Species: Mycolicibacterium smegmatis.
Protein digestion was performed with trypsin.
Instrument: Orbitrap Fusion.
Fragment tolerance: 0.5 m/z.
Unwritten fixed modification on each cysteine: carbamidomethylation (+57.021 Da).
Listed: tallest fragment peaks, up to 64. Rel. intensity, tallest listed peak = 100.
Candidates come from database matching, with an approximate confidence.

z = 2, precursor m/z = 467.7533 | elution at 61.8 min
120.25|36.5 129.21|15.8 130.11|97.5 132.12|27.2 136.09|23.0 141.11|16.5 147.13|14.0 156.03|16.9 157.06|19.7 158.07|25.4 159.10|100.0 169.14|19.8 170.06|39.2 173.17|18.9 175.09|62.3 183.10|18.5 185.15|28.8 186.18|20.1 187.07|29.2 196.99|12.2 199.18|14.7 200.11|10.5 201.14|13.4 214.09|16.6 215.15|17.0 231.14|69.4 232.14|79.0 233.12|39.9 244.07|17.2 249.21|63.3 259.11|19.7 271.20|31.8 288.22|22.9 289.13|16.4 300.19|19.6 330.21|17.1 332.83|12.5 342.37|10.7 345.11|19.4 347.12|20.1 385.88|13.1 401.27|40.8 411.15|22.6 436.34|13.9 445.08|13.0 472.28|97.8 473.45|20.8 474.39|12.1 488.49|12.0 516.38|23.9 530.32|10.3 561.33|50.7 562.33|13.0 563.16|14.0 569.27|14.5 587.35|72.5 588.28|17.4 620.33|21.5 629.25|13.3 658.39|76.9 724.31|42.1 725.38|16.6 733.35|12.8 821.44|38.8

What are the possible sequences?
{"EFADALLR": "99%"}

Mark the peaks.
120.25  immonium F
157.06  y(1)-H2O
158.07  y(1)-NH3
175.09  y(1)
249.21  a(2)
259.11  b(2)-H2O
288.22  y(2)
401.27  y(3)
445.08  b(4)-H2O
472.28  y(4)
473.45  y(4) M+1
587.35  y(5)
588.28  y(5) M+1
629.25  b(6)-H2O
658.39  y(6)

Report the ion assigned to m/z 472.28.
The annotation at m/z 472.28 is y(4), which stands for the last 4 residues (ALLR), charge 1+.

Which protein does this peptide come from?
Soj/para-related protein (MSMEI_1886, I7FHW4), residues 246 to 253 (other genes whose proteins hold it: 1).

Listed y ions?
y1, y2, y3, y4, y5 and y6.